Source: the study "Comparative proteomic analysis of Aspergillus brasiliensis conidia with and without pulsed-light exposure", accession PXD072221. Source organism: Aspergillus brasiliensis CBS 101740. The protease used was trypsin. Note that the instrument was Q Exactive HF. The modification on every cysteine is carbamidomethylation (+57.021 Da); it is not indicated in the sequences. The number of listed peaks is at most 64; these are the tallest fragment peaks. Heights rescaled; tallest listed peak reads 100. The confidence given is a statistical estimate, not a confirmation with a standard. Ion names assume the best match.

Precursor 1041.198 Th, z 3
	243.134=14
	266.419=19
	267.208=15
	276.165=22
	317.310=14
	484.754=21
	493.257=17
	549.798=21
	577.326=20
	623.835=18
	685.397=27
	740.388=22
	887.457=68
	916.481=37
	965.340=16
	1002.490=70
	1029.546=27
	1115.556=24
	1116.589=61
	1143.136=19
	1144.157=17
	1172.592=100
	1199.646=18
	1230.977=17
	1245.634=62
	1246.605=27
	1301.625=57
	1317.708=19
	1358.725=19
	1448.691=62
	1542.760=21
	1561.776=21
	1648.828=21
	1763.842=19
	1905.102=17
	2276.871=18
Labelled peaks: internal IE at 243.134 | y2 at 276.165 | b10-H2O^2+ at 493.257 | b11-H2O^2+ at 549.798 | y5 at 577.326 | y6 at 740.388 | y7 at 887.457 | b9 at 916.481 | y8 at 1002.490 | y9 at 1115.556 | b11 at 1116.589 | y10 at 1172.592 | b12 at 1245.634 | y11 at 1301.625 | b13 at 1358.725 | y12 at 1448.691 | b15-H2O at 1542.760 | y13 at 1561.776 | y14 at 1648.828 | y15 at 1763.842
Proposed sequence: RTLSSAAQTSIEIDSLFEGIDFYTSITR
Probability: 99%
Runners-up: none close
Elemental formula: C137H217N35O48
Calculated monoisotopic mass: 3120.5615 Da
Matched intensity: 71%
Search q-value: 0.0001
Source protein: Endoplasmic reticulum chaperone BIP (ASPBRDRAFT_54786, A0A1L9UND1)
Location: 270-297
Species: Aspergillus brasiliensis
Measured neutral mass: 3120.572 Da